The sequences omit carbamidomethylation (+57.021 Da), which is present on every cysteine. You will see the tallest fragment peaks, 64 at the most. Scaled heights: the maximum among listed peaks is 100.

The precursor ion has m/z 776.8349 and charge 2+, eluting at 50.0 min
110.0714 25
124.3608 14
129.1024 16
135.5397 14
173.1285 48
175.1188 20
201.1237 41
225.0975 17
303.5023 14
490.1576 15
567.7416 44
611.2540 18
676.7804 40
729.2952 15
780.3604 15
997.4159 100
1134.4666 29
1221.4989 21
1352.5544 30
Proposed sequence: TVMSHGCENFNTR [99%]
Modified residues: only the fixed ones
Elemental formula: C62H97N21O22S2
Calculated mass: 1551.6558 Da
Mass error: -0.4 ppm
Matched intensity: 84%
Cleavages seen: 6 of 12
Protein: Mitochondrial nucleoid-associated protein 1 (MTNAP1, Q9BSJ5)
Protein positions: 326-338
Observed mass: 1551.655 Da
Stretches of unproven order: T1-V2, G6-C7, E8-T12
Annotation: immonium H at 110.0714, a(2) at 173.1285, y(1) at 175.1188, b(2) at 201.1237, internal SH at 225.0975, y(9) 2+ at 567.7416, y(10) 2+ at 611.2540, y(11) 2+ at 676.7804, y(6) at 780.3604, y(8) at 997.4159, y(9) at 1134.4666, y(10) at 1221.4989, y(11) at 1352.5544

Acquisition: Organisms in this study: Homo sapiens and Mus musculus. Digestion was done with trypsin. Measurements were performed with Q Exactive as the instrument.